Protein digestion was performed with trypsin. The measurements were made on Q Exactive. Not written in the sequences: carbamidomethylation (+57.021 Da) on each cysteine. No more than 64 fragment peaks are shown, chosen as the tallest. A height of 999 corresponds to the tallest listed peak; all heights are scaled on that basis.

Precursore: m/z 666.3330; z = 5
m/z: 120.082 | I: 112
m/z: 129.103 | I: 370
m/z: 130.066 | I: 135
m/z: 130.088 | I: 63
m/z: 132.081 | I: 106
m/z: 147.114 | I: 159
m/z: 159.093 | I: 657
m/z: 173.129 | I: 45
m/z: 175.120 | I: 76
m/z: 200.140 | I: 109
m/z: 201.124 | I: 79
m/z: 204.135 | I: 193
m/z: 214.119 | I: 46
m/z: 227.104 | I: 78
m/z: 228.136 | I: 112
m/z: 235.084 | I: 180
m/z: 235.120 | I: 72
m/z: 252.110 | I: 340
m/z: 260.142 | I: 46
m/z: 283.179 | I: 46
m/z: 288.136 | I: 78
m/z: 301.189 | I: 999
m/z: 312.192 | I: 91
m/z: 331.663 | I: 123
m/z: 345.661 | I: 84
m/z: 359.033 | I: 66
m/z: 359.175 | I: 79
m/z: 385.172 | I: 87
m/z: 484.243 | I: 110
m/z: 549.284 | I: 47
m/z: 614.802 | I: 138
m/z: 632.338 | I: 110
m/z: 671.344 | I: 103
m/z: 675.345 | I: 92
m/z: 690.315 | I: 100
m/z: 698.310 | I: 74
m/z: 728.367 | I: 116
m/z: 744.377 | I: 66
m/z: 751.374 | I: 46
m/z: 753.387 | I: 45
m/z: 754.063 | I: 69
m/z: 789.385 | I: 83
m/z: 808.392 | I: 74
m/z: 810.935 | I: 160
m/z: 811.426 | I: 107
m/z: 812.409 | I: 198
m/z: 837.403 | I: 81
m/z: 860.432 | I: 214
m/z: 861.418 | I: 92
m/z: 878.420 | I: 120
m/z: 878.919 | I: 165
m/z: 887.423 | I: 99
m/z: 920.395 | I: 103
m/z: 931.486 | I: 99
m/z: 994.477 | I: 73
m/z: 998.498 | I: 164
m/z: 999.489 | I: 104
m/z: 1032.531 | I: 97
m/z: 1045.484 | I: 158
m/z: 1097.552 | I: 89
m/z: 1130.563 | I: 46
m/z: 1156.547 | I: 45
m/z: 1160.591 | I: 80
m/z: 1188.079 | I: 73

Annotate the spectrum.
- 147.11: y1
- 204.14: y2
- 301.19: y3
- 675.35: y6
- 812.41: y7
- 998.50: y8
- 1097.55: y9
- 549.28: y9++
- 614.80: y10++
- 671.34: y11++
- 728.37: y12++
- 252.11: b2
- 690.32: b6
- 345.66: b6++
- 789.39: b7
- 860.43: b8
- 808.39: b15++
- 887.42: b17++
- 129.10: y1-H2O
- 130.09: y1-NH3
- 283.18: y3-H2O
- 235.08: b2-NH3
- 878.42: b17-H2O++
- 878.92: b17-NH3++
- 1156.55: b22-H2O++
- 173.13: int. TV-CO
- 200.14: int. AK
- 201.12: int. TV
- 214.12: int. VN
- 227.10: int. PE
- 228.14: int. NL
- 235.12: int. HP
- 312.19: int. TIP
- 359.18: int. NLM
- 385.17: int. PETG
- 120.08: imm F
- 159.09: imm W

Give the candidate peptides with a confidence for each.
  NHPHGFVAKPETGQDGTVNLMVWHCTIPGK [99%]

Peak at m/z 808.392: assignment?
m/z 808.392 corresponds to b15++, i.e. the first 15 residues (NHPHGFVAKPETGQD), charge 2+.